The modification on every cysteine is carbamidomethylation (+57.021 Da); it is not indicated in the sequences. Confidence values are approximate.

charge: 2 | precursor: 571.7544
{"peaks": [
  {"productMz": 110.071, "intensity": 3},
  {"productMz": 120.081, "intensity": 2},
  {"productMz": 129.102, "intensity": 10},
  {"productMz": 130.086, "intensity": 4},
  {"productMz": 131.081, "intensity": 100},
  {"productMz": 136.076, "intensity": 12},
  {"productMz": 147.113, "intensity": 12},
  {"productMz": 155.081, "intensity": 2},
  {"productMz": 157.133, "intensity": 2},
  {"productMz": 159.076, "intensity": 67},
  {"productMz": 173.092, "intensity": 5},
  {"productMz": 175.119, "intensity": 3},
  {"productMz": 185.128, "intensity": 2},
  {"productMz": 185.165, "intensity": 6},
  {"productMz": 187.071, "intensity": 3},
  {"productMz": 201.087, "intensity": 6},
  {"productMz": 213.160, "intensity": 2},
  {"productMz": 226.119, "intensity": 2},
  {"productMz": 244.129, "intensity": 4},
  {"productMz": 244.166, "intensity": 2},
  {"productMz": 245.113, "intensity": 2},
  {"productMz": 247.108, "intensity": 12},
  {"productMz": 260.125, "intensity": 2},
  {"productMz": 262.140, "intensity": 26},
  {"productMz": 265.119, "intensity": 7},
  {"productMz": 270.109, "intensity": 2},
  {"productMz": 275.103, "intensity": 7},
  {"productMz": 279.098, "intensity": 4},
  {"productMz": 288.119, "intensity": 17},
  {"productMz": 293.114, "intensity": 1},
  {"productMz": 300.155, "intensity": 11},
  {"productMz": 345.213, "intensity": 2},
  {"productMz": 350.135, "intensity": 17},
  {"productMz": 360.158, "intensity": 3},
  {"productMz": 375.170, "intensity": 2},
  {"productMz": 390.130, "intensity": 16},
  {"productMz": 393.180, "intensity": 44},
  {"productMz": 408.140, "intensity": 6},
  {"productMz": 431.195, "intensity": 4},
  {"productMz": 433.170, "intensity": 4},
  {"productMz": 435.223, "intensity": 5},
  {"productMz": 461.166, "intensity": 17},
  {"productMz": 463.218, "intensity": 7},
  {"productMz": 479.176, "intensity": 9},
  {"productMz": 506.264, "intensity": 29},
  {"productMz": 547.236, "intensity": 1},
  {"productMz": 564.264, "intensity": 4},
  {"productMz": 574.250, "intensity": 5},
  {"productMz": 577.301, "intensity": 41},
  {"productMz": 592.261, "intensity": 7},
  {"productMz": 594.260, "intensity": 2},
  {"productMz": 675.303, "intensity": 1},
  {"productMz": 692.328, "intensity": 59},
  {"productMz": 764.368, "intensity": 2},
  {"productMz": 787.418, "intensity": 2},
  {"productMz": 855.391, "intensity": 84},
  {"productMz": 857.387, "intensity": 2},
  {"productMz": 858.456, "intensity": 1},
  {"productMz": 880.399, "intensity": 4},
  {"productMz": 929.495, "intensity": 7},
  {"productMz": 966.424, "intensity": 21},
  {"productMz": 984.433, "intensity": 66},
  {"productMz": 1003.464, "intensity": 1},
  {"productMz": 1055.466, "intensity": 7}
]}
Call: SAEYDALMDK
Chance of being right: 99%
Competing matches: none in contention
Modified residues: none | Formula: C48H75N11O19S | Monoisotopic mass: 1141.4961 Da | Error: -1.7 ppm | Matched intensity: 88% | Bond coverage: 9 of 9
Peak identities: 147.113: y(1) | 262.140: y(2) | 393.180: y(3) | 506.264: y(4) | 577.301: y(5) | 692.328: y(6) | 855.391: y(7) | 984.433: y(8) | 1055.466: y(9) | 159.076: b(2) | 288.119: b(3) | 129.102: y(1)-H2O | 130.086: y(1)-NH3 | 244.129: y(2)-H2O | 245.113: y(2)-NH3 | 375.170: y(3)-H2O | 675.303: y(6)-NH3 | 966.424: y(8)-H2O | 270.109: b(3)-H2O | 433.170: b(4)-H2O | 131.081: a(2) | 260.125: a(3) | 157.133: internal AL-CO | 173.092: internal AE-CO | 185.128: internal AL | 187.071: internal DA | 201.087: internal AE | 265.119: internal EY-CO | 275.103: internal EY-H2O | 279.098: internal YD | 293.114: internal EY | 300.155: internal DAL | 350.135: internal YDA | 360.158: internal LMD | 390.130: internal EYD-H2O | 408.140: internal EYD | 431.195: internal DALM | 463.218: internal YDAL | 479.176: internal AEYD | 136.076: Imm-Y

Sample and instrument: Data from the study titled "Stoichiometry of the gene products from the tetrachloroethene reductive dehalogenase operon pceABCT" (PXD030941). The proteins were cleaved with trypsin. The instrument was Orbitrap Exploris 480.